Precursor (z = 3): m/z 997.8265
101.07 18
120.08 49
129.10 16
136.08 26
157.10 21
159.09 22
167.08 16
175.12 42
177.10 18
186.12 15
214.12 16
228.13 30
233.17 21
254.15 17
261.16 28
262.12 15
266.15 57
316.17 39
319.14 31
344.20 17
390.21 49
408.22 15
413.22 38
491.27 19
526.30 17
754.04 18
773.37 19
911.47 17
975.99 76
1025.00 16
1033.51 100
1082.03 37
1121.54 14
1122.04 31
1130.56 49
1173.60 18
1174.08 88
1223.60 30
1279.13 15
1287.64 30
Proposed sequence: GFGGVQVSPPN[Deamidated]ENVAIHNPFRPWWER, probability 95%
Modified residues: deamidation on N11; Precursor mass error: +0.0 ppm; Matched intensity: 68%; Cleavages seen: 13 of 25; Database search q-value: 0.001; Neutral mass: 2990.458 Da; Order taken from the database: G1-G3, V5-Q6, N13-H17, P19-R21, P22-E25
Peak annotations: 101.07 [immonium Q]; 120.08 [immonium F]; 129.10 [internal GV-CO]; 157.10 [internal GV]; 159.09 [immonium W]; 175.12 [y1]; 177.10 [a2]; 186.12 [internal NV-CO]; 214.12 [internal NV]; 228.13 [internal VQ]; 262.12 [b3]; 319.14 [b4]; 773.37 [y5]; 911.47 [y14++]; 975.99 [y15++]; 1025.00 [y16-NH3++]; 1033.51 [y16++]; 1082.03 [y17++]; 1122.04 [y18-NH3++]; 1130.56 [y18++]; 1173.60 [y8]; 1174.08 [y19++]; 1223.60 [y20++]; 1279.13 [y21-NH3++]; 1287.64 [y9]

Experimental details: Fecal samples from existing datasets; LC-MS/MS data-dependent label-free acquisition on Orbitrap instruments, no subcellular or offline peptide fractionation; preparation per original studies. Recorded for this sample: organism: human gut metagenome; material: feces; clinical group: healthy. The proteins underwent trypsin digestion. The spectra come from orbitrap, and fragmentation was by HCD.